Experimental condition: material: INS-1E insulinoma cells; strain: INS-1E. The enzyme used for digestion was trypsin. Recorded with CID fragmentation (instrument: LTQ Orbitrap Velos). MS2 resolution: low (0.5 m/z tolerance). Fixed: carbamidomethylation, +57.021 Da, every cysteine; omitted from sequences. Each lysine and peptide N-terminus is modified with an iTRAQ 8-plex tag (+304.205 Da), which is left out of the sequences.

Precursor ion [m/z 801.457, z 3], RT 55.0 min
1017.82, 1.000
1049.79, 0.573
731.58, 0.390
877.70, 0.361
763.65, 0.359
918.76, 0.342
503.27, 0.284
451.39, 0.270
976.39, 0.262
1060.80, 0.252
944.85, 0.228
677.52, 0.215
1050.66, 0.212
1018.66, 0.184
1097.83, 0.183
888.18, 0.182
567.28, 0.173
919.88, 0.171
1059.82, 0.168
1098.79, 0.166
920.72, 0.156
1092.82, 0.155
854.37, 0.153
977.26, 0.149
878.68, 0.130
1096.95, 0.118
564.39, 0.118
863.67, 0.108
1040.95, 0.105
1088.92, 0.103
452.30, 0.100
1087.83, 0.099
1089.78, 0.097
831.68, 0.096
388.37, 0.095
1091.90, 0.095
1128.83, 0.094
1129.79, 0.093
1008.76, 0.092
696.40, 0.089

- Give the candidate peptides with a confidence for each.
  M[+15.9949]DELQLFRGDTVLLK (99%)

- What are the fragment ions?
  {"y1": 451.39, "y2": 564.39, "b2": 567.28, "y3": 677.52, "b3": 696.40, "b10²⁺": 763.65, "b12²⁺": 863.67, "y5": 877.70, "y5 13C": 878.68, "y13²⁺": 918.76, "y14²⁺": 976.39, "y7": 1049.79}

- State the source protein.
  Transitional endoplasmic reticulum ATPase (Vcp, P46462, Rattus norvegicus), residues 46 to 60.

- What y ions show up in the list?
  y1, y2, y3, y5, y7, y13 and y14.

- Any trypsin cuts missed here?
  The missed-cleavage count is 1, with no cut after R8.

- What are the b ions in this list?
  b2, b3, b10 and b12.